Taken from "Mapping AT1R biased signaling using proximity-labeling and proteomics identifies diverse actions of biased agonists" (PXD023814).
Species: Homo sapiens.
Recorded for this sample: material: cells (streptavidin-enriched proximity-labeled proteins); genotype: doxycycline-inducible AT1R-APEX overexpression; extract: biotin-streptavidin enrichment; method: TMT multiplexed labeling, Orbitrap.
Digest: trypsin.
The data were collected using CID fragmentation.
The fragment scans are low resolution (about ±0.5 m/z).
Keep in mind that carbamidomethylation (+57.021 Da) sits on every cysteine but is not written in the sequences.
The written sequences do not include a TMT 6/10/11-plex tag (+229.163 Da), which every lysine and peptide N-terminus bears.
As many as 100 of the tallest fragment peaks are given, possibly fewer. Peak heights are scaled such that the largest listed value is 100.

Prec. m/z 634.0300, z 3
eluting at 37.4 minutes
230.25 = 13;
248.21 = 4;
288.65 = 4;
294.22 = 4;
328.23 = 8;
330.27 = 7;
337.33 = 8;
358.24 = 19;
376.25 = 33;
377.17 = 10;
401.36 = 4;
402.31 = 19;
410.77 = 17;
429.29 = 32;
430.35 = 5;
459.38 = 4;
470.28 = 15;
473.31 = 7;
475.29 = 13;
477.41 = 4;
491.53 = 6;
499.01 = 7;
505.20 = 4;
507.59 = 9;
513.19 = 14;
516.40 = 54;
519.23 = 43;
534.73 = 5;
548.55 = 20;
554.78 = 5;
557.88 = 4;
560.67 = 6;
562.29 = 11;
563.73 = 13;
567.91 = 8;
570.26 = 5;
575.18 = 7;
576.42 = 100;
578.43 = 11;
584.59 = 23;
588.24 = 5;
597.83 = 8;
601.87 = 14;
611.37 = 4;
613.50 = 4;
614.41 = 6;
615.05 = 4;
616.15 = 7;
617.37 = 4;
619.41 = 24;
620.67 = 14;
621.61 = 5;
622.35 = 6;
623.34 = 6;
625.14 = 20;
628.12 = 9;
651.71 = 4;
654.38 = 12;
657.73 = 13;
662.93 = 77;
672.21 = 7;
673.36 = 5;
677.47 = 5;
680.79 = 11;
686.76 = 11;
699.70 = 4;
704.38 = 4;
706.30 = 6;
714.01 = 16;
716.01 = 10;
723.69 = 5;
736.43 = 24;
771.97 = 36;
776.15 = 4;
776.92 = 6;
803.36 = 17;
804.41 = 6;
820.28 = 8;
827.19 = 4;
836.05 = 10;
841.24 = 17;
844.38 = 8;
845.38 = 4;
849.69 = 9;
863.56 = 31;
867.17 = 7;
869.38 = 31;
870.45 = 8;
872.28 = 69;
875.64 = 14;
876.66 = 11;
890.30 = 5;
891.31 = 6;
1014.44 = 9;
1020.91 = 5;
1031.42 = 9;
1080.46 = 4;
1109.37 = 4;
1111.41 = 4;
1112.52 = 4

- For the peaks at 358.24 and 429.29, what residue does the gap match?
  Here the gap is 71.05, a match for alanine (A) with its residue mass of 71.04.

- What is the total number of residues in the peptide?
  Residues: 15.

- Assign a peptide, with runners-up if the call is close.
  * QAFPPVPNPPRPPTR (confidence 99%)

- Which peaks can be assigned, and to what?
  330.27 a1+ | 337.33 b4++ | 358.24 b1+ | 401.36 a2+ | 410.77 y7++ | 429.29 b2+ | 430.35 b2+ 13C | 470.28 y4+ | 516.40 y9++ | 576.42 b3+ | 614.41 y11++ | 628.12 precursor-H2O+++ | 662.93 y12++ | 716.01 b11++ | 736.43 y13++ | 771.97 y14++ | 863.56 b14++ | 869.38 b6+ | 870.45 b6+ 13C

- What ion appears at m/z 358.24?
  The m/z 358.24 peak is b1+, meaning the first residue (Q), charge 1+.

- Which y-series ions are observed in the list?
  y4, y7, y9, y11, y12, y13 and y14.

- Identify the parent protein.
  Beta-arrestin-2 (ARRB2, P32121), residues 86 to 100.

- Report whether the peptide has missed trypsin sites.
  No.